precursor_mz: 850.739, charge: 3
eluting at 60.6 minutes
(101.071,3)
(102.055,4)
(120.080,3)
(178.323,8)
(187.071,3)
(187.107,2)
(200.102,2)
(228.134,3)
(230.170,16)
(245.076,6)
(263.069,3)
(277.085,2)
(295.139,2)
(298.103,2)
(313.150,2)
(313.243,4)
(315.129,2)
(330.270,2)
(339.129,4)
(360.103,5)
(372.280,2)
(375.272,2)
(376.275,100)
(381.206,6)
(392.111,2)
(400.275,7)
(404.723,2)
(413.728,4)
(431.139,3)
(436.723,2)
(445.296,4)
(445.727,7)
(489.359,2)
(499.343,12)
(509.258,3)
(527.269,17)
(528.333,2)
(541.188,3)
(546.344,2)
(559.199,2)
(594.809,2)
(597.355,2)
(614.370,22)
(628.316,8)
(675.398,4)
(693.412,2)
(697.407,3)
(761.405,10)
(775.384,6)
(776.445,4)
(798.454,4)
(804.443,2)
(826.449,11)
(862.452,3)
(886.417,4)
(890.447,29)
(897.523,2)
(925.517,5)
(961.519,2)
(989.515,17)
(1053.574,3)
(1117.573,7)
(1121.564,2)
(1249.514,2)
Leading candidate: [TMT6plex]-GLVDM[Oxidation]EVQADEDVEFTC[Trioxidation]K[TMT6plex] - fairly high, 90%
PTMs: a TMT 6/10/11-plex tag on the N-terminus, oxidation on M5, trioxidation on C17 and a TMT 6/10/11-plex tag on K18
Elemental formula: C101[13C]8H174N22[15N]2O41S2
Monoisotopic mass: 2549.1919 Da
Intensity explained: 78%
Bond coverage: 11 of 17
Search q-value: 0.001
Species: Mus musculus
Neutral mass: 2549.195 Da
Order taken from the database: G1-L2, A9-E14
Peak assignments:
(101.071,3) = imm Q
(102.055,4) = imm E
(120.080,3) = imm F
(178.323,8) = ?
(187.071,3) = internal AD
(187.107,2) = ?
(200.102,2) = internal QA
(228.134,3) = internal VQ
(230.170,16) = cleaved tag
(245.076,6) = internal DE
(263.069,3) = internal DM[Oxidation]
(277.085,2) = internal M[Oxidation]E
(295.139,2) = ?
(298.103,2) = ?
(313.150,2) = ?
(313.243,4) = ?
(315.129,2) = internal QAD
(330.270,2) = ?
(339.129,4) = ?
(360.103,5) = internal DED
(372.280,2) = a2+
(375.272,2) = ?
(376.275,100) = y1+
(381.206,6) = ?
(392.111,2) = internal DM[Oxidation]E
(400.275,7) = b2+
(404.723,2) = ?
(413.728,4) = ?
(431.139,3) = internal ADED
(436.723,2) = ?
(445.296,4) = ?
(445.727,7) = ?
(489.359,2) = ?
(499.343,12) = b3+
(509.258,3) = y2-H2O+
(527.269,17) = y2+
(528.333,2) = ?
(541.188,3) = ?
(546.344,2) = ?
(559.199,2) = ?
(594.809,2) = ?
(597.355,2) = ?
(614.370,22) = b4+
(628.316,8) = y3+
(675.398,4) = ?
(693.412,2) = ?
(697.407,3) = b5-CH4SO+
(761.405,10) = b5+
(775.384,6) = y4+
(776.445,4) = ?
(798.454,4) = ?
(804.443,2) = ?
(826.449,11) = b6-CH4SO+
(862.452,3) = a6+
(886.417,4) = y5-H2O+
(890.447,29) = b6+
(897.523,2) = ?
(925.517,5) = b7-CH4SO+
(961.519,2) = a7+
(989.515,17) = b7+
(1053.574,3) = b8-CH4SO+
(1117.573,7) = b8+
(1121.564,2) = ?
(1249.514,2) = ?

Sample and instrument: Organism of origin: Mus musculus. The sample: strain: C57BL/6J; material: quadriceps muscle; extract: TiO2 phosphopeptide enrichment (acetyl-lysine flow-through); sex: female; mixed groups: young, aged, aged + Corylin, pooled reference. Protease: trypsin. Recorded on Orbitrap Fusion Lumos.